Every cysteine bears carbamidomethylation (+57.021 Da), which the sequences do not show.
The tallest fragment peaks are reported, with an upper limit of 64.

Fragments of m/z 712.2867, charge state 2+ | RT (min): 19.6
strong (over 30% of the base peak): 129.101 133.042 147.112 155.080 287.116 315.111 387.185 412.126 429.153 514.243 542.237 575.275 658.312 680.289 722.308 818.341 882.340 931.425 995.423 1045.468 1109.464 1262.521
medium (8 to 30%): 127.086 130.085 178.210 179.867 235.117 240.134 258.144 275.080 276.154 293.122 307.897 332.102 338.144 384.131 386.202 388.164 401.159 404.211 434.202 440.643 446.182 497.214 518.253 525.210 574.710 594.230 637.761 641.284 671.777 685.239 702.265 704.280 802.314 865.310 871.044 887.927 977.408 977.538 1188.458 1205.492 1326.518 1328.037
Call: PGCNLCM(+15.99)GNQEK, secure, 99%
PTMs: oxidation on M7
Monoisotopic mass: 1422.5690 Da
Precursor mass error: -7.1 ppm
Bonds covered: 11 of 11
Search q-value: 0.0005
Source protein: Aconitase (Fjoh_1951, A5FII7)
Protein's organism: Flavobacterium johnsoniae
Fragment annotation:
818.341 → y7-64
315.111 → b3
680.289 → precursor-64^2
542.237 → b5
882.340 → y7
1262.521 → y11-64
147.112 → y1
287.116 → a3
514.243 → a5
575.275 → y5
429.153 → b4
155.080 → b2
133.042 → C(cam) immonium
658.312 → y6-64
1045.468 → y9-64
129.101 → y1-18
995.423 → y8
722.308 → y6
1109.464 → y9
931.425 → y8-64
387.185 → y3-17
412.126 → b4-17
1326.518 → y11
258.144 → y2-18
525.210 → b5-17
276.154 → y2
275.080 → int. CN
388.164 → int. CNL
404.211 → y3
130.085 → y1-17
702.265 → b6
386.202 → y3-18
1205.492 → y10-64
685.239 → b6-17
865.310 → y7-17
518.253 → y4
127.086 → a2
332.102 → int. GCN
977.408 → y8-18
401.159 → a4

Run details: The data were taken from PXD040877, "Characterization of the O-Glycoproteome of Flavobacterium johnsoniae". Sample organism: Flavobacterium johnsoniae UW101. Protein cleavage by trypsin. The spectra were recorded on Orbitrap Fusion Lumos.